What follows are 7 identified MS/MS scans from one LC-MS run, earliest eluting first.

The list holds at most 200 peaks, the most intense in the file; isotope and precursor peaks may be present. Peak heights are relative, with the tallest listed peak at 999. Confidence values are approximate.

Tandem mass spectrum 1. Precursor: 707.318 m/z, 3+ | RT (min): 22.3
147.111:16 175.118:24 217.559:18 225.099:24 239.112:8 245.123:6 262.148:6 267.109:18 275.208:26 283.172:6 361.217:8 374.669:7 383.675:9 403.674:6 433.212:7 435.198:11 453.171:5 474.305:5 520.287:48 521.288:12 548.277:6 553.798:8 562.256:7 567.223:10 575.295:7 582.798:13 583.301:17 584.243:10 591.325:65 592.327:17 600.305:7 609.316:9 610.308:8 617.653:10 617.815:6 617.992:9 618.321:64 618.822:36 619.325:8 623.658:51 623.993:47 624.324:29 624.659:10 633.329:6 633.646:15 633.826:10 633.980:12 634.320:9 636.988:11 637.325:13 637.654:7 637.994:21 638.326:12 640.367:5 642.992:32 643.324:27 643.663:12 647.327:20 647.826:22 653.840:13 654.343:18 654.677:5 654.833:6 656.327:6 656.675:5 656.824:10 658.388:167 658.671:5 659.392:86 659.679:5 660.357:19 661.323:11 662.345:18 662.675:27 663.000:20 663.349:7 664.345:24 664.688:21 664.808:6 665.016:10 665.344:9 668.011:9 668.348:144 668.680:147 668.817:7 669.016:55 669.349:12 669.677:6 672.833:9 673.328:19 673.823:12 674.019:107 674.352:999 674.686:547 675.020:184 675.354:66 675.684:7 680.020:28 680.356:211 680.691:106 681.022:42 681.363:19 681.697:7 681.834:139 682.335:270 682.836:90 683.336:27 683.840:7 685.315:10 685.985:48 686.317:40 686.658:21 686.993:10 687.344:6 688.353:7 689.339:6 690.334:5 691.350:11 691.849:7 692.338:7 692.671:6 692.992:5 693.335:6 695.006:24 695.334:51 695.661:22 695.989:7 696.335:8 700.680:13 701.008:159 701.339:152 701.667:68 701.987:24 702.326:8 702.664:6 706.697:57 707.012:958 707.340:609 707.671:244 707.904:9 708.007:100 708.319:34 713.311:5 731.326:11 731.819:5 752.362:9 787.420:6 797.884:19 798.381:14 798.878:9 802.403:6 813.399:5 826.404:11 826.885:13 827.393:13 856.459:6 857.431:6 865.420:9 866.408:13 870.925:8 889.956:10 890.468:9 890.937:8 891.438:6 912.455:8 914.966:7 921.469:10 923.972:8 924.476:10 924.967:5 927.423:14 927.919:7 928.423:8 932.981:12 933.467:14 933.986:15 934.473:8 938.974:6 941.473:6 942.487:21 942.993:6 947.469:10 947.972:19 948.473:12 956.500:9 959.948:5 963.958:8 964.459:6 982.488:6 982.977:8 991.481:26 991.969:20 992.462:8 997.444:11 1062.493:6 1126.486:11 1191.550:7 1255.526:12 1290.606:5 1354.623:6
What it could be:
1. HEDANKAVEEMNGKEM(+15.99)SGK, 90%
Fragment matches: y1 (147.111), a2 (239.112), b2 (267.109), b7-18^2 (374.669), b7^2 (383.675), b8^2 (433.212), b4 (453.171), b10^2 (562.256), b5 (567.223), precursor-64^3 (685.985), precursor-64^3 13C (686.317), precursor-64^3 13C2 (686.658), precursor-64^3 13C3 (686.993), y6 (695.334), y6 13C (696.335), b13^2 (713.311), y7 (752.362), y8-64 (802.403), b8 (865.420), y8 (866.408), y17^2 (927.423), y17^2 13C (927.919), y17^2 13C2 (928.423), y9 (997.444), y10-64 (1062.493), y10 (1126.486), y11 (1255.526), y12-64 (1290.606)

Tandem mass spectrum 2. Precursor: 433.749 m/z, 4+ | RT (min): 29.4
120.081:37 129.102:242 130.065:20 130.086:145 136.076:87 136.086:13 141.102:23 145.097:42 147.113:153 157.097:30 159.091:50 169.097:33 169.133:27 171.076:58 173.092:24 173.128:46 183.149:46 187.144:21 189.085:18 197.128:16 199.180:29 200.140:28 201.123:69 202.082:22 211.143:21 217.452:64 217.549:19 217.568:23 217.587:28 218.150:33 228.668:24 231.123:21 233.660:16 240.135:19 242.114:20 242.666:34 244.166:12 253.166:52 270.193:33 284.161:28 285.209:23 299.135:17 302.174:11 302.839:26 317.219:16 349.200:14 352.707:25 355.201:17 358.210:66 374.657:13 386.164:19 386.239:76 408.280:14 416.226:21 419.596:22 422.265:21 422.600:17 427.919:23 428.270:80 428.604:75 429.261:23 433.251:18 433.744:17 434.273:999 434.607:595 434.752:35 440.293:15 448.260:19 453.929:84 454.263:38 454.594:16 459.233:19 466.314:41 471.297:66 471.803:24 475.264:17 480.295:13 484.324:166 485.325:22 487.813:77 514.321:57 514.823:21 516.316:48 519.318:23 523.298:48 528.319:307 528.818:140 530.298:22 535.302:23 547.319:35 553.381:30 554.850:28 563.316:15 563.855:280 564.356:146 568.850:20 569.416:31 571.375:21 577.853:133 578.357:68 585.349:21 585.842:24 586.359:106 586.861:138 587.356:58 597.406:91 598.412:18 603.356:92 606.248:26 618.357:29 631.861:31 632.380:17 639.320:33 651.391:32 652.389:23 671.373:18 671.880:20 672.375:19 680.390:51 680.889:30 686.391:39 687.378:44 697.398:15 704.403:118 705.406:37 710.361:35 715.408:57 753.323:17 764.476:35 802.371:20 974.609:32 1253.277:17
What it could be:
1. LSTAPSNSPILKHPAAK, 99%
Fragment matches: y1-18 (129.102), y1-17 (130.086), y3^2 (145.097), y1 (147.113), a2 (173.128), y2-18 (200.140), b2 (201.123), y2 (218.150), internal PAA (240.135), b3-18 (284.161), internal PSN (299.135), b3 (302.174), b4-18 (355.201), internal PSNS (386.164), y4 (386.239), y13^3 (453.929), y13^3 13C (454.263), y13^3 13C2 (454.594), y9^2 (487.813), y5 (523.298), y12^2 (631.861), y6 (651.391), y6 13C (652.389), y13-17^2 (671.880), y13^2 (680.390), y13^2 13C (680.889), y7 (764.476), y9 (974.609)
Likely also present: IRITLTSRNVK (3+, m/z 434.27): b2 (270.193), b4 (484.324), b5 (597.406), y5 (603.356), y6 (704.403)

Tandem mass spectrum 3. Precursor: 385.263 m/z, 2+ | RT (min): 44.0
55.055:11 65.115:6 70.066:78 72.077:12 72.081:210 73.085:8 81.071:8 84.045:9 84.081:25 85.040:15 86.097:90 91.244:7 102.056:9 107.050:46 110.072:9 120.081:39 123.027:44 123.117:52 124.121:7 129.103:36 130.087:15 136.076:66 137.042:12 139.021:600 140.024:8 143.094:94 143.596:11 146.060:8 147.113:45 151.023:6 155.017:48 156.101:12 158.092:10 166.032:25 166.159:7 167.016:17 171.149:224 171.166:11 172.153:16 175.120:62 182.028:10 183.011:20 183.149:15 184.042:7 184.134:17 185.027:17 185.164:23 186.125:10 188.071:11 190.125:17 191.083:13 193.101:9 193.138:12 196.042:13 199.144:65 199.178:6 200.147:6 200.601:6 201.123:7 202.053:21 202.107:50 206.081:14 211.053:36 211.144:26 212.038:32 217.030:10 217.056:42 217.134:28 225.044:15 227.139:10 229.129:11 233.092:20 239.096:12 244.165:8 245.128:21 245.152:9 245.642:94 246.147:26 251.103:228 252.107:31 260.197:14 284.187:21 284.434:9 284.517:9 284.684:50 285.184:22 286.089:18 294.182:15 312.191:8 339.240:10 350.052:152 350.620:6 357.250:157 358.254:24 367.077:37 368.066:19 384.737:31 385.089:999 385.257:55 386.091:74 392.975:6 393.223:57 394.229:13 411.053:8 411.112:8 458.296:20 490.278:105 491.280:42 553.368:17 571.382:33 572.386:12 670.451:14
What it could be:
1. VVLTPLK, 99%
Fragment matches: imm P (70.066), imm V (72.081), imm V 13C (73.085), imm K-17 (84.081), imm L/I (86.097), y1-18 (129.103), y1-17 (130.087), y1 (147.113), a2 (171.149), a2 13C (172.153), b2 (199.144), b2 13C (200.147), y2 (260.197), internal LTP-18 (294.182), internal LTP (312.191), y3-18 (339.240), y3 (357.250), y3 13C (358.254), y4 (458.296), y5-18 (553.368), y5 (571.382), y5 13C (572.386), y6 (670.451)

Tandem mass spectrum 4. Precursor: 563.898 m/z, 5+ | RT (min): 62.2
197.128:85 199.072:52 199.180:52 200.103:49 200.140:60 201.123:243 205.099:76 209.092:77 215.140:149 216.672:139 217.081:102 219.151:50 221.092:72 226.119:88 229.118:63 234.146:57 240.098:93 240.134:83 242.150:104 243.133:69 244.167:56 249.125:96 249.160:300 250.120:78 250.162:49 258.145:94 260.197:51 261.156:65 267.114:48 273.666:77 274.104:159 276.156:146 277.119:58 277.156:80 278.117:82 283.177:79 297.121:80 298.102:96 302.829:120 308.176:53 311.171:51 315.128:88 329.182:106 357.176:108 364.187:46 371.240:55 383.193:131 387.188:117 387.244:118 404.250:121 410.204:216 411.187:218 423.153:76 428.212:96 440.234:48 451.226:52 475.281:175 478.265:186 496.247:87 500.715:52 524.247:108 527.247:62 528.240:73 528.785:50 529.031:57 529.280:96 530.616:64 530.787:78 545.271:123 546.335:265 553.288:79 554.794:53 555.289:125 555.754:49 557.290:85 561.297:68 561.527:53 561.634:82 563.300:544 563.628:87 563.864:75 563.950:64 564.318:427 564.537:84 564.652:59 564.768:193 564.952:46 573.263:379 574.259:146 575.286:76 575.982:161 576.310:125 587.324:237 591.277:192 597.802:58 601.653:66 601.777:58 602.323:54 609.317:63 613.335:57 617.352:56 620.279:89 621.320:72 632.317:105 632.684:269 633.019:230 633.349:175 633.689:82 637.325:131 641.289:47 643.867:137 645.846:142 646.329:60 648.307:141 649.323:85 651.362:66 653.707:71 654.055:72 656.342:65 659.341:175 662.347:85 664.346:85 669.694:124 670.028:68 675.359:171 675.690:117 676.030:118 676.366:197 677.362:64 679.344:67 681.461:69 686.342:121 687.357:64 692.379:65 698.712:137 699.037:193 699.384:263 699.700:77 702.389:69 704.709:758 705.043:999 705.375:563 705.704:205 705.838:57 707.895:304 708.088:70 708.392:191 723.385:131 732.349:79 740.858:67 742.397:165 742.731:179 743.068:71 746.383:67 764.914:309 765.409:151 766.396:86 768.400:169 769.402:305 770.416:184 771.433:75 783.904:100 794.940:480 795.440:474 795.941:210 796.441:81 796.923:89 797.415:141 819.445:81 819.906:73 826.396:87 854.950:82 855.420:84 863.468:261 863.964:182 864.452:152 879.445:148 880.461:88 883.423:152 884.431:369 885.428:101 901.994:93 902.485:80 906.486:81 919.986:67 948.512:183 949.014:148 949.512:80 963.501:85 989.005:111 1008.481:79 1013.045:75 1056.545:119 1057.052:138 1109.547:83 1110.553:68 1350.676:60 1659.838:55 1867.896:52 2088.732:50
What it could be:
1. QADLYISEGLHPRIITEGFEAAKEK, 99%
Fragment matches: b2 (200.103), y2-18 (258.145), y5^2 (273.666), internal SEG (274.104), y2 (276.156), b3-18 (297.121), b3-17 (298.102), b3 (315.128), y6-18^2 (329.182), internal YIS (364.187), internal ISEG (387.188), y3 (404.250), b4-18 (410.204), b4-17 (411.187), b4 (428.212), y8^2 (440.234), y4 (475.281), y9-17^2 (496.247), y5 (546.335), b5-18 (573.263), b5-17 (574.259), y15^3 (575.982), y15^3 13C (576.310), b5 (591.277), y17^3 (632.684), y17^3 13C (633.019), y17^3 13C2 (633.349), y17^3 13C3 (633.689), b17^3 (646.329), y6 (675.359), b6-18 (686.342), y19^3 (704.709), y19^3 13C (705.043), y19^3 13C2 (705.375), y19^3 13C3 (705.704), y20^3 (742.397), y20^3 13C (742.731), y20^3 13C2 (743.068), y14^2 (794.940), y14^2 13C (795.440), y14^2 13C2 (795.941), y14^2 13C3 (796.441), b14^2 (797.415), y15-17^2 (854.950), y15^2 (863.468), y15^2 13C (863.964), y8 (879.445), y17^2 (948.512), y17^2 13C (949.014), y17^2 13C2 (949.512), b18-17^2 (989.005), y9 (1008.481), y18^2 (1013.045), y19^2 (1056.545), y19^2 13C (1057.052), y10 (1109.547), y10 13C (1110.553)

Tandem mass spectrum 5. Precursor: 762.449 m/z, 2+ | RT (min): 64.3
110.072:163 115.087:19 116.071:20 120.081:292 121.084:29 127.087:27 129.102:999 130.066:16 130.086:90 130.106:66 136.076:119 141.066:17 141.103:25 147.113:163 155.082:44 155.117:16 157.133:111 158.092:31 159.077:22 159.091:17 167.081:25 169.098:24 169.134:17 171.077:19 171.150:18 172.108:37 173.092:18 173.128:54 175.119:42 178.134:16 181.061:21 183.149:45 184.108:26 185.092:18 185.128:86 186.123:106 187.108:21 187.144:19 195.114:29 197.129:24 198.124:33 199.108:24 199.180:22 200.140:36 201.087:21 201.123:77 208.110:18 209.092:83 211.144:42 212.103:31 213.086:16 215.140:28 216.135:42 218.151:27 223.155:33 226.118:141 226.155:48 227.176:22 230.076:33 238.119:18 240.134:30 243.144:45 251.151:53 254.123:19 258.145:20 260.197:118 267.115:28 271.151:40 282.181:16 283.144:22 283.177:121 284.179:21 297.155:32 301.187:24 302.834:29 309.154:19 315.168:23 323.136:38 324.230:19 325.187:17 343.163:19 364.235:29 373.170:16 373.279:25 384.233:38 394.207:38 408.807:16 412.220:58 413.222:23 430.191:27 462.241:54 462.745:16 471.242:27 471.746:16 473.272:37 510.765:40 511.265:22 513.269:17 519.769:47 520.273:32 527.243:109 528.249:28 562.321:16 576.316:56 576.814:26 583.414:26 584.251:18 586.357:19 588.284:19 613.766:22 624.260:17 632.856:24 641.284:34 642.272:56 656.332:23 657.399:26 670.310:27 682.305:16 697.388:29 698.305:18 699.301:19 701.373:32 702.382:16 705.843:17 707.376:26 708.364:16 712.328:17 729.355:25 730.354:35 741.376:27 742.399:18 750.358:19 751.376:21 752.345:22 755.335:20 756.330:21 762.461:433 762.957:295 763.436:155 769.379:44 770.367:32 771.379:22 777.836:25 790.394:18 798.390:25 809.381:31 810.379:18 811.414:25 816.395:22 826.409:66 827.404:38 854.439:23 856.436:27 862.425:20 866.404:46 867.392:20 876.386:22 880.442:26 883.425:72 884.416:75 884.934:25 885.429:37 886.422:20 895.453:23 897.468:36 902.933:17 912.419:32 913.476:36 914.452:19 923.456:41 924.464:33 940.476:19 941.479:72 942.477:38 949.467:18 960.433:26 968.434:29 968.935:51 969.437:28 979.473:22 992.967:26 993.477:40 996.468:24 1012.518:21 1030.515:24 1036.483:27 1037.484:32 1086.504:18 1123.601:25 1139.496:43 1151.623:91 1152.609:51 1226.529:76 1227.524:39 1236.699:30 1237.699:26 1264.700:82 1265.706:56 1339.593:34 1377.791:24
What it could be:
1. NRLPPEFSPLIIK, 99%
Fragment matches: imm F (120.081), imm F 13C (121.084), y1-18 (129.102), y1-17 (130.086), y1-18 13C (130.106), y1 (147.113), b2-17 (254.123), y2 (260.197), b2 (271.151), y3 (373.279), b3 (384.233), b8-18^2 (462.241), b8-18^2 13C (462.745), b8^2 (471.242), b8^2 13C (471.746), b9-18^2 (510.765), b9-18^2 13C (511.265), b9^2 (519.769), b9^2 13C (520.273), y10-17^2 (562.321), b10^2 (576.316), b10^2 13C (576.814), y5 (583.414), b11^2 (632.856), b6 (707.376), b7 (854.439), b8-18 (923.456), b8-18 13C (924.464), b8 (941.479), b8 13C (942.477), b10 (1151.623), y11-17 (1236.699), y11-17 13C (1237.699), b11 (1264.700), b11 13C (1265.706), b12 (1377.791)

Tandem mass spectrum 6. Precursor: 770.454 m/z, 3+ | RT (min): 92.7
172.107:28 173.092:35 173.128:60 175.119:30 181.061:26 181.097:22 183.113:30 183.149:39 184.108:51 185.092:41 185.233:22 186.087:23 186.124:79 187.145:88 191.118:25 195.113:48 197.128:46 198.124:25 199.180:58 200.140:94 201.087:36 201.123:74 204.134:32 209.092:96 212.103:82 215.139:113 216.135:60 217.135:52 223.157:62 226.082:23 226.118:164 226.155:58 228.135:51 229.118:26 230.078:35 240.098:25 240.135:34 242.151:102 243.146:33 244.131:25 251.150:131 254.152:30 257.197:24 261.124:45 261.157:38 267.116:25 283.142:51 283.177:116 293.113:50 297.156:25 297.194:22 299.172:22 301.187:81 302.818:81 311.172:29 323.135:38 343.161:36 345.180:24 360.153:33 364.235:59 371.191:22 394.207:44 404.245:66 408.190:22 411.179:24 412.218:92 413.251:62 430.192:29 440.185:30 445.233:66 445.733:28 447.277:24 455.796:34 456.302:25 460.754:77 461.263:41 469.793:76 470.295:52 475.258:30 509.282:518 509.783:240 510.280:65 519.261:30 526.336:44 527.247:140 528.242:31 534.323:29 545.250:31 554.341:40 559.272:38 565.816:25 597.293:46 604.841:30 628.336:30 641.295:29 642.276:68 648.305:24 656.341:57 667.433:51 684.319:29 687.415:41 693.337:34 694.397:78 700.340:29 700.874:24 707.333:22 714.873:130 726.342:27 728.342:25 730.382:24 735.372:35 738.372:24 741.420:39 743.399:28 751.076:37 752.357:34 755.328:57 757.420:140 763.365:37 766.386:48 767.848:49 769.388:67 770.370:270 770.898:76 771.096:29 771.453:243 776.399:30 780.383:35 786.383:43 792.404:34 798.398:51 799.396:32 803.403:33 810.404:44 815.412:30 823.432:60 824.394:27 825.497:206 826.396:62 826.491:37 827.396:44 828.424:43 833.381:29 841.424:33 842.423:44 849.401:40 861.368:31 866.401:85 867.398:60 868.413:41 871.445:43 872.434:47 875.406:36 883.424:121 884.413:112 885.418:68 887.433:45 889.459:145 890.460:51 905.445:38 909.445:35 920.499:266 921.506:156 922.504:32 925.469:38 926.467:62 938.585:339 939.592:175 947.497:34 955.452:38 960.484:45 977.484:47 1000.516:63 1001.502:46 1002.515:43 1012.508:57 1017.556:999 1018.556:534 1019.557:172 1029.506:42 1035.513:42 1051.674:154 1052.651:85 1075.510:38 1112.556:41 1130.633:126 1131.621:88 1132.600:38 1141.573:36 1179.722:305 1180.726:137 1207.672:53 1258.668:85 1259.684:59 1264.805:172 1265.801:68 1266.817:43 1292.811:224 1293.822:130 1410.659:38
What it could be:
1. GRLNLLTGLLQLPPELMFRK, 90%
Fragment matches: internal LT-28 (187.145), internal PP (195.113), internal LT-18 (197.128), internal LN-28 (200.140), internal LT (215.139), y3-17^2 (217.135), internal LN (228.135), internal LQ (242.151), b8-18^2 (404.245), b8^2 (413.251), y7^2 (460.754), b9^2 (469.793), b9^2 13C (470.295), y8^2 (509.282), y8^2 13C (509.783), y8^2 13C2 (510.280), b10^2 (526.336), b5 (554.341), y9^2 (565.816), b6 (667.433), b8 (825.497), y7 (920.499), y7 13C (921.506), y7 13C2 (922.504), b9 (938.585), b9 13C (939.592), y8 (1017.556), y8 13C (1018.556), y8 13C2 (1019.557), b10 (1051.674), y9 (1130.633), b11 (1179.722), b11 13C (1180.726), a12 (1264.805), a12 13C (1265.801), b12 (1292.811), b12 13C (1293.822)

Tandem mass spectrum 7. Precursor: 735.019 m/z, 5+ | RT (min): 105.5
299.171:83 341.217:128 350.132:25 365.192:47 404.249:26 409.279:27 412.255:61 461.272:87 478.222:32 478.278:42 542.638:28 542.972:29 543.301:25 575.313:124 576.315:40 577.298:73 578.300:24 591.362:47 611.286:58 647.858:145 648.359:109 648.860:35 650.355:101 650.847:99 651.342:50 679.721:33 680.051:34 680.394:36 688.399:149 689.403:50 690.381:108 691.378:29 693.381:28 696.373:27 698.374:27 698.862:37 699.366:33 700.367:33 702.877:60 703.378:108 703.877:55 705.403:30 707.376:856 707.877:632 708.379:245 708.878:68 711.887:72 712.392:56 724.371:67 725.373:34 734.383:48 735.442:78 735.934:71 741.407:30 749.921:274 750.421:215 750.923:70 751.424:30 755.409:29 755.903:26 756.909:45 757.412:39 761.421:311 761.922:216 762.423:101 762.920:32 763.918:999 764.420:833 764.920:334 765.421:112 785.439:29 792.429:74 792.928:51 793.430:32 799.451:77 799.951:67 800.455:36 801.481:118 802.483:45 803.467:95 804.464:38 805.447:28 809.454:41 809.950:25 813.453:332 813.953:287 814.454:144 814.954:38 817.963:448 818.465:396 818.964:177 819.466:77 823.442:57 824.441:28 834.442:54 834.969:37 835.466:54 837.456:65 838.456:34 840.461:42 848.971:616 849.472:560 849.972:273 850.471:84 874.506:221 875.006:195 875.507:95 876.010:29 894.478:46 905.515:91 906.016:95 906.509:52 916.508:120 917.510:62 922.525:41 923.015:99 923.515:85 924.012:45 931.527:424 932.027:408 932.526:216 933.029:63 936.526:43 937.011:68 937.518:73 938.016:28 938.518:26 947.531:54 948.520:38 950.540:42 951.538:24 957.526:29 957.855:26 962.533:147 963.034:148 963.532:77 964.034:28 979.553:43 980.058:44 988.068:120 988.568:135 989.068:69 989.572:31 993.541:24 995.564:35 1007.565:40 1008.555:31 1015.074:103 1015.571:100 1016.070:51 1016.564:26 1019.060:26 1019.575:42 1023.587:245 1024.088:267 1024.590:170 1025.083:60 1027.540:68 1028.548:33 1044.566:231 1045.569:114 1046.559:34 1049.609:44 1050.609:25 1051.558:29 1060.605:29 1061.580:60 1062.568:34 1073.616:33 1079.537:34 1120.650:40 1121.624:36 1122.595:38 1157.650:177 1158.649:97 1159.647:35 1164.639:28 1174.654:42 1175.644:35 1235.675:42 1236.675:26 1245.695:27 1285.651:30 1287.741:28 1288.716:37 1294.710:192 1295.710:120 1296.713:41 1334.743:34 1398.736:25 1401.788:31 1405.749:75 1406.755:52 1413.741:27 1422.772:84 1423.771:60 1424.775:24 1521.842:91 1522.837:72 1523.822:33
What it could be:
1. KYADVIIPRGADNLVAINLIVQHIQDILNGGLSK, 99%
Fragment matches: internal AIN (299.171), internal INL (341.217), internal YAD (350.132), internal VQH (365.192), y4 (404.249), internal AINL (412.255), y5 (461.272), internal IVQH (478.278), b15^3 (542.638), b15^3 13C (542.972), y6 (575.313), y6 13C (576.315), b5 (577.298), b5 13C (578.300), internal PRGADN (611.286), y12^2 (647.858), y12^2 13C (648.359), y12^2 13C2 (648.860), b12^2 (650.355), b19^3 (679.721), b19^3 13C (680.051), y7 (688.399), y7 13C (689.403), b6 (690.381), b6 13C (691.378), b13-18^2 (698.374), b13-17^2 (698.862), b13-17^2 13C (699.366), y13-18^2 (702.877), y13-17^2 (703.378), y13-17^2 13C (703.877), b13^2 (707.376), b13^2 13C (707.877), b13^2 13C2 (708.379), b13^2 13C3 (708.878), y13^2 (711.887), y13^2 13C (712.392), b14-17^2 (755.409), y14^2 (761.421), y14^2 13C (761.922), y14^2 13C2 (762.423), y14^2 13C3 (762.920), b14^2 (763.918), b14^2 13C (764.420), b14^2 13C2 (764.920), b14^2 13C3 (765.421), y8 (801.481), y8 13C (802.483), b7 (803.467), b7 13C (804.464), y15-17^2 (809.454), y15-17^2 13C (809.950), b15^2 (813.453), b15^2 13C (813.953), b15^2 13C2 (814.454), b15^2 13C3 (814.954), y15^2 (817.963), y15^2 13C (818.465), y15^2 13C2 (818.964), y15^2 13C3 (819.466), b16-17^2 (840.461), b16^2 (848.971), b16^2 13C (849.472), b16^2 13C2 (849.972), b16^2 13C3 (850.471), y16^2 (874.506), y16^2 13C (875.006), y16^2 13C2 (875.507), y16^2 13C3 (876.010), b17^2 (905.515), b17^2 13C (906.016), b17^2 13C2 (906.509), y9 (916.508), y9 13C (917.510), y17-18^2 (922.525), y17-17^2 (923.015), y17-17^2 13C (923.515), y17-17^2 13C2 (924.012), y17^2 (931.527), y17^2 13C (932.027), y17^2 13C2 (932.526), y17^2 13C3 (933.029), b26^3 (957.526), b26^3 13C (957.855), b18^2 (962.533), b18^2 13C (963.034), b18^2 13C2 (963.532), b18^2 13C3 (964.034), y18-17^2 (979.553), y18-17^2 13C (980.058), y18^2 (988.068), y18^2 13C (988.568), y18^2 13C2 (989.068), y18^2 13C3 (989.572), y19-17^2 (1015.074), y19-17^2 13C (1015.571), y19-17^2 13C2 (1016.070), y19-17^2 13C3 (1016.564), y19^2 (1023.587), y19^2 13C (1024.088), y19^2 13C2 (1024.590), y19^2 13C3 (1025.083), y10-17 (1027.540), y10-17 13C (1028.548), y10 (1044.566), y10 13C (1045.569), y21-18^2 (1120.650), y11 (1157.650), y11 13C (1158.649), y11 13C2 (1159.647), y23-17^2 (1235.675), y12 (1294.710), y12 13C (1295.710), y12 13C2 (1296.713), y13-17 (1405.749), y13-17 13C (1406.755), b13 (1413.741), y13 (1422.772), y13 13C (1423.771), y13 13C2 (1424.775), y14 (1521.842), y14 13C (1522.837)

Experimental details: The sample originates from Mus musculus. Experimental condition: strain: NRAS-mutated mouse melanoma cells; material: cultured melanoma cells; medium: HAM F-12 with 10% fetal bovine serum; extract: anti-ARAF immunoprecipitation, on-bead tryptic digest. Enzymatic digestion was performed using trypsin. Measured on Q Exactive HF-X (HCD).